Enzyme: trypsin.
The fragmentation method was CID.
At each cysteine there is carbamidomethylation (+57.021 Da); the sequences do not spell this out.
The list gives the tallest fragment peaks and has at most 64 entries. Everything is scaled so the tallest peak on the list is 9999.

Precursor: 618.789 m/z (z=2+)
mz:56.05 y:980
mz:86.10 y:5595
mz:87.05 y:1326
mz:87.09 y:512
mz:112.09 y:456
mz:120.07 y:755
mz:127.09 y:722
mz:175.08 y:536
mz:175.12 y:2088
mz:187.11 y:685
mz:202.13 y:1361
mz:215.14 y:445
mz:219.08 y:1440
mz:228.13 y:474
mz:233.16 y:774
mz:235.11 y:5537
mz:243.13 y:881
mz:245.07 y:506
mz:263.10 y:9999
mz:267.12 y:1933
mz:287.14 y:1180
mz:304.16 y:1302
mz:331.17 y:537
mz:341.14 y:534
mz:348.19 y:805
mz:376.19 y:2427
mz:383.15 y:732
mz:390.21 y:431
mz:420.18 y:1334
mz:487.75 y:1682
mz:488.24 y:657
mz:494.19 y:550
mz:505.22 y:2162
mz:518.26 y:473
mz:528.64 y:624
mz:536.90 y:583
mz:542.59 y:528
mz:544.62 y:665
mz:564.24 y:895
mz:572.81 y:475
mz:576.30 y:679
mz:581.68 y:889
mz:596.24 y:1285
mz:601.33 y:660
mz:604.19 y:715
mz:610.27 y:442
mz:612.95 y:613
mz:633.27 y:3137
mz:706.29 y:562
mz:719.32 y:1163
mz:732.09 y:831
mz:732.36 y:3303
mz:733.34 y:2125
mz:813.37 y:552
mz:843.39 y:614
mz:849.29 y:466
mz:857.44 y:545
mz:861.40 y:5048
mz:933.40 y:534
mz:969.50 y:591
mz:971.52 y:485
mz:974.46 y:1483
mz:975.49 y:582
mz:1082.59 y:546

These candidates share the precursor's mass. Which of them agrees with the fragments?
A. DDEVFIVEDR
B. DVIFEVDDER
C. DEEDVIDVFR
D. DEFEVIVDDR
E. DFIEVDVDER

Best fit: E
Per candidate, the matched b and y ions number 3 for A, 3 for B, 1 for C, 2 for D and 11 for E.

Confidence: 99%
Ion assignments: imm(L/I) = 86.10 | imm(R-NH3) = 112.09 | y1 = 175.12 | a2 = 235.11 | b2 = 263.10 | y2-NH3 = 287.14 | y2 = 304.16 | a3 = 348.19 | b3 = 376.19 | y8++ = 487.75 | y4 = 518.26 | p-NH3++ = 610.27 | y5 = 633.27 | b6 = 719.32 | y6 = 732.36 | y7-H2O = 843.39 | y7 = 861.40 | y8 = 974.46